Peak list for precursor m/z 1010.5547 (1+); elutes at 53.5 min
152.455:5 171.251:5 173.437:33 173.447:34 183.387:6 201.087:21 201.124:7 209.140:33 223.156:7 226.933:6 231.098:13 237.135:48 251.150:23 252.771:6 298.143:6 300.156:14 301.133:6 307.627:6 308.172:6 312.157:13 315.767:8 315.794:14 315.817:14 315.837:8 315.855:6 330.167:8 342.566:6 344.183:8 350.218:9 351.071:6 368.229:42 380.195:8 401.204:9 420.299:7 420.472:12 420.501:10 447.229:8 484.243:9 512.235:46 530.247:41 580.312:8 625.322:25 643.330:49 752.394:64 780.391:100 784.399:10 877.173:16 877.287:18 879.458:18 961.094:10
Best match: AEVTELHVI (99%)
Share of listed intensity explained: 68%; Cleavages seen: 7 of 8; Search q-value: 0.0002; Taxon: Homo sapiens; Measured neutral mass: 1009.547 Da
Interpreted peaks: 201.087 = b2, 201.124 = int VT, 209.140 = int HV-CO, 223.156 = int LH-CO, 231.098 = int TE, 237.135 = int HV, 251.150 = int LH, 300.156 = b3, 312.157 = int EVT-H2O, 330.167 = int EVT, 344.183 = int TEL, 350.218 = y3-H2O, 368.229 = y3, 380.195 = int ELH, 401.204 = b4, 512.235 = b5-H2O, 530.247 = b5, 625.322 = b6-H2O, 643.330 = b6, 752.394 = a7, 780.391 = b7, 879.458 = b8

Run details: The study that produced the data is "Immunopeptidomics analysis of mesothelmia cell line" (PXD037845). Source species: Homo sapiens. Protease: none. Spectrometer: Orbitrap Fusion.